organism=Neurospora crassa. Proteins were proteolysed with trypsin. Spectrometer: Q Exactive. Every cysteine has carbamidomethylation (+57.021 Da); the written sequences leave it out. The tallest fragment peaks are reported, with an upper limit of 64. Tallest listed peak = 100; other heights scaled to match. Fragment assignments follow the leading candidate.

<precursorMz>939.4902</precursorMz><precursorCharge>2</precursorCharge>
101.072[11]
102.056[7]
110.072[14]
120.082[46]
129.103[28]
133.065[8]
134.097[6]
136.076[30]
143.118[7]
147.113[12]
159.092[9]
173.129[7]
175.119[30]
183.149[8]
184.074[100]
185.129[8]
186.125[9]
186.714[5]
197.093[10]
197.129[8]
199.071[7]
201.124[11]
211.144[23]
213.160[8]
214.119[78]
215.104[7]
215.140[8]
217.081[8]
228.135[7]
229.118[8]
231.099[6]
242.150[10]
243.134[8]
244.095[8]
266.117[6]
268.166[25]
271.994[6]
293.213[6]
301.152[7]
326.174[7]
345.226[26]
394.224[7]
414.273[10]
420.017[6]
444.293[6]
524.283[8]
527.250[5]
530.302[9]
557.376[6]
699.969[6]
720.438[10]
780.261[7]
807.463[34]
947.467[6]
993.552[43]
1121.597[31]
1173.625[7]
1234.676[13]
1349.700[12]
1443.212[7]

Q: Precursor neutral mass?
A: 1876.966 Da = 2 × (m/z − 1.00728).

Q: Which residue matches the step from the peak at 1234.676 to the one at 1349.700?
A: The interval measures 115.024 and matches aspartate (D), residue mass 115.027.

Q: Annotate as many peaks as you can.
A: y1 at 175.12; y3 at 345.23; y4 at 444.29; y5 at 557.38; y6 at 720.44; y7 at 807.46; y8 at 993.55; y9 at 1121.60; y10 at 1234.68; y11 at 1349.70; b2 at 214.12; b2-NH3 at 197.09; a2 at 186.13; Imm-Q at 101.07; Imm-Y at 136.08; Imm-W at 159.09

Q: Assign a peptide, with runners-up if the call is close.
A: VNVDTDLQWSYLVGIR
Estimated probability: 99%

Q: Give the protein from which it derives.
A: Fructose-bisphosphate aldolase (fba, P53444), residues 289 to 304.

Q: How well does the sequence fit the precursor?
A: Since the calculated m/z is 939.4914, the error works out to -1.3 ppm.

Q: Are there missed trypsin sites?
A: None.

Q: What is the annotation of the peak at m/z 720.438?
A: Ion: y6. m/z: 720.438. Corresponds to the last 6 residues (YLVGIR), charge 1+.